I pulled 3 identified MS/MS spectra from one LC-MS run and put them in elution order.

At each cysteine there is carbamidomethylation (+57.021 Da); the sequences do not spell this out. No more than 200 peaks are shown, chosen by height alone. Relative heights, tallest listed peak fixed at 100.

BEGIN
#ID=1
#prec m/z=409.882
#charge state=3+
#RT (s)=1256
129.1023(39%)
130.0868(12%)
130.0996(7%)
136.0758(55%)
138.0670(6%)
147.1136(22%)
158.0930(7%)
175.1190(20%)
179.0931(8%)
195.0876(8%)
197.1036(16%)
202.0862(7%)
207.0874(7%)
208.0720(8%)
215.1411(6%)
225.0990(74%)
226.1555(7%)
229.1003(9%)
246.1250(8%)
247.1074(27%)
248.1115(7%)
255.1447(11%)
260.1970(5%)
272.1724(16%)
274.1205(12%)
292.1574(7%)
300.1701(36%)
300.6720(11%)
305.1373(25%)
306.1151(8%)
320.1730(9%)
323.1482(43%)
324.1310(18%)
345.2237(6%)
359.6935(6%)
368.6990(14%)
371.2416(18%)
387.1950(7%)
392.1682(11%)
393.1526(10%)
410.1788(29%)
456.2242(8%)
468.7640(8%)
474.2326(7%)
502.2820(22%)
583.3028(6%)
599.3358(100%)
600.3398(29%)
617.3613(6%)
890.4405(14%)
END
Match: QYLSHPMVPR
Certainty: 99%
Interpreted peaks: immonium Y 136.0758; y1-NH3 158.0930; y1 175.1190; int SH-CO 197.1036; int SH-H2O 207.0874; int SH 225.0990; int PM 229.1003; y2-NH3 255.1447; y2 272.1724; b2-H2O 274.1205; y5++ 300.1701; y5++ isotope 300.6720; y6++ 368.6990; y3 371.2416; y8++ 468.7640; b4-H2O 474.2326; y4 502.2820; y5 599.3358; y5 isotope 600.3398

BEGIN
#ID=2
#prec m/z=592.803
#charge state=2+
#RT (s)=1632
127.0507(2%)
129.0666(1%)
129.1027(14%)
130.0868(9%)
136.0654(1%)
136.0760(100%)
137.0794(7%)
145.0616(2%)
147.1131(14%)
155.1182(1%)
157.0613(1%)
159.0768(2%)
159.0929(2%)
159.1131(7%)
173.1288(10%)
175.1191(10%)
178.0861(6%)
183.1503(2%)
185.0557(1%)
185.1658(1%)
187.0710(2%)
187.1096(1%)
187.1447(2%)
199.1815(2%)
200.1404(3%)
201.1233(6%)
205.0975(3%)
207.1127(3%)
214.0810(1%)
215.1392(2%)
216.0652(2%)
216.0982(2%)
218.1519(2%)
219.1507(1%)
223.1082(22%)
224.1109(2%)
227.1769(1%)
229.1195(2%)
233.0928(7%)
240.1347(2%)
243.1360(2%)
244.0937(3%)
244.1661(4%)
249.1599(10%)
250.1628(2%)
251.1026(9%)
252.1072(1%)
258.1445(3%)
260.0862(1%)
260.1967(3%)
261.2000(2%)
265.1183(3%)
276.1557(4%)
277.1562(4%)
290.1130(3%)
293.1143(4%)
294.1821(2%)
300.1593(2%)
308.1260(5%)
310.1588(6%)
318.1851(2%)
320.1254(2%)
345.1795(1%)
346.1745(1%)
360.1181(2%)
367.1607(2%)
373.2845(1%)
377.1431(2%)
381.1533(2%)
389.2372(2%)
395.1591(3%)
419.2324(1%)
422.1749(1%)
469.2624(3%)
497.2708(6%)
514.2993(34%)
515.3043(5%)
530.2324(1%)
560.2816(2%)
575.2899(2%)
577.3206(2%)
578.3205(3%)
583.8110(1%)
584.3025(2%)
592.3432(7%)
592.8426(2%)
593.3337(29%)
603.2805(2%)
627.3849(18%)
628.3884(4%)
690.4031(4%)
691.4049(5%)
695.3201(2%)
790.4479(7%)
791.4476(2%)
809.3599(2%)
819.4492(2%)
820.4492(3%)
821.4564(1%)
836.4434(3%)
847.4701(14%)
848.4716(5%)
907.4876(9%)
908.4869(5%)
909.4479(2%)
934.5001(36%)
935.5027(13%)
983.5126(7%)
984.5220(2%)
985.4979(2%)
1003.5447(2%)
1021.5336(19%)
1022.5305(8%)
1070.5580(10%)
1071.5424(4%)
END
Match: YSSGYLPLER
Certainty: 99%
Interpreted peaks: int SG-H2O 127.0507; immonium Y 136.0760; immonium Y isotope 137.0794; int SG 145.0616; y1 175.1191; int LE-CO 215.1392; a2 223.1082; a2 isotope 224.1109; b2-H2O 233.0928; int LE 243.1360; int YL-CO 249.1599; int YL-CO isotope 250.1628; b2 251.1026; b2 isotope 252.1072; int YL 277.1562; int SGY-H2O 290.1130; int SGY 308.1260; b3-H2O 320.1254; a4 367.1607; b4-H2O 377.1431; b4 395.1591; y4-NH3 497.2708; y4 514.2993; y4 isotope 515.3043; y5 627.3849; y5 isotope 628.3884; y6 790.4479; y6 isotope 791.4476; y7 847.4701; y7 isotope 848.4716; y8 934.5001; y8 isotope 935.5027; y9 1021.5336; y9 isotope 1022.5305
Looks chimeric with: LSYEISTLEK, 2+, precursor 591.82. Ions: y1 147.1131; b2 201.1233; y2 276.1557; y3 389.2372; y5 577.3206; y6 690.4031; y7 819.4492

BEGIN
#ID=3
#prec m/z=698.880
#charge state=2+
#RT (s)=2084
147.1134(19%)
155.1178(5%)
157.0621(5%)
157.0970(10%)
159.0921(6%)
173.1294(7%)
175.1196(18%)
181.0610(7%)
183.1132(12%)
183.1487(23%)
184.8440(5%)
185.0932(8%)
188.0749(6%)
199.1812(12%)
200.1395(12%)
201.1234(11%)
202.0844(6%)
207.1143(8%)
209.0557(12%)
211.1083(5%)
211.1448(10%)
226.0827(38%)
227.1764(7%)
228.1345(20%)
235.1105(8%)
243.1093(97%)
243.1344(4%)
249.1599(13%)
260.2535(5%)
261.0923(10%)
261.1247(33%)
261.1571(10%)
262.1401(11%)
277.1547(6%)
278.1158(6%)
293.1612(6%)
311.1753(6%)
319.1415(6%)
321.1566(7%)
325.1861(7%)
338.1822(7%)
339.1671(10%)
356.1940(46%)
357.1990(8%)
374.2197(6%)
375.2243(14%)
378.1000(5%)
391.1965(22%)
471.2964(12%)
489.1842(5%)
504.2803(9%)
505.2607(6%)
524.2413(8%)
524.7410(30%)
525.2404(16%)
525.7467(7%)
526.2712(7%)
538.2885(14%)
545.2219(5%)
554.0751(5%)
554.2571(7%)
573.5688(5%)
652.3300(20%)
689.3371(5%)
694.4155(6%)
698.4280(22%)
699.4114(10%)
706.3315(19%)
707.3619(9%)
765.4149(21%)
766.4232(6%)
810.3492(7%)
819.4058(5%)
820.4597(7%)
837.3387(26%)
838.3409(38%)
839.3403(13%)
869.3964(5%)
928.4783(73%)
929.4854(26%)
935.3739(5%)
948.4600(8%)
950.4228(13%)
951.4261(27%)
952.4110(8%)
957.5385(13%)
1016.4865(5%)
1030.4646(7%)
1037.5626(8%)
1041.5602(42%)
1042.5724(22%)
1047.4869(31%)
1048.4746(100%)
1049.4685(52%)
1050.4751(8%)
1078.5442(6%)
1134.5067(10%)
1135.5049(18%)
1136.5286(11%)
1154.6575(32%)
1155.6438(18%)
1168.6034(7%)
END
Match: NQLIYLNYLDK
Certainty: 99%
Interpreted peaks: y1 147.1134; b2-NH3 226.0827; b2 243.1093; y2 262.1401; b3-H2O 338.1822; b3-NH3 339.1671; b3 356.1940; b3 isotope 357.1990; y3 375.2243; int YLN 391.1965; int IYLN 504.2803; y4 538.2885; y5 652.3300; y6 765.4149; y6 isotope 766.4232; y7 928.4783; y7 isotope 929.4854; y8 1041.5602; y8 isotope 1042.5724; y9 1154.6575

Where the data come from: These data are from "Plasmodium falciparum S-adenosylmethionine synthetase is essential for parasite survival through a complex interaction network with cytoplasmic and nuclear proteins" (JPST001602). Sample details: organism: Plasmodium falciparum; strain: NF54; extract: streptavidin pull-down of biotinylated proteins; method: nanoLC-MS/MS Orbitrap Exploris 480 DDA positive mode. enzyme=trypsin. Peptide fragmentation: HCD.